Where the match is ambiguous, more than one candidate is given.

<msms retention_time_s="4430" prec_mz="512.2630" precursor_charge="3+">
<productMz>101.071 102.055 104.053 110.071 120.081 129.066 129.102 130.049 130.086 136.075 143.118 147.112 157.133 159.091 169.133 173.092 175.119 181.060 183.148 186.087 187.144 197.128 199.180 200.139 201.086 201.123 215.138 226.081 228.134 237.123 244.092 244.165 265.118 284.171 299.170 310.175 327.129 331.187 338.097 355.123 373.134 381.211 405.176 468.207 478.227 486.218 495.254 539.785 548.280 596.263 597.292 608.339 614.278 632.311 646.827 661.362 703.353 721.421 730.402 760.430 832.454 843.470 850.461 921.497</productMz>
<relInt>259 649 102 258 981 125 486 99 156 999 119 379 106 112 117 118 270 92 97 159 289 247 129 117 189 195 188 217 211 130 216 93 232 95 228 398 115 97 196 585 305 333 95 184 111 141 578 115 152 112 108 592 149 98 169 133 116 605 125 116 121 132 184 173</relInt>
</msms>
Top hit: ENELQAELLNAYK
Certainty: 0.99
PTMs: none
Elemental formula: C67H107N17O24
Theoretical neutral mass: 1533.7675 Da
Intensity explained: 61%
Neutral mass: 1533.767 Da
Residues the ladder does not order: E1-N2
Fragment annotation: 101.07: immonium Q | 102.06: a1 | 129.10: y1-18 | 130.09: y1-17 | 136.08: immonium Y | 147.11: y1 | 173.09: AE-28 internal | 186.09: NA internal | 200.14: LN-28 internal | 201.09: AE internal | 226.08: b2-18 | 228.13: LN internal | 244.09: b2 | 299.17: LNA internal | 310.18: y2 | 355.12: b3-18 | 373.13: b3 | 381.21: y3 | 468.21: b4-18 | 478.23: y4-17 | 486.22: b4 | 495.25: y4 | 596.26: b5-18 | 608.34: y5 | 614.28: b5 | 721.42: y6 | 832.45: y7-18 | 850.46: y7 | 921.50: y8

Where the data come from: Sample organism: Actinia fragacea. The sample: material: nematocysts; extract: SDT buffer protein extract, trypsin digest. Enzyme used for proteolysis: trypsin. What were the spectra measured on? Q Exactive HF.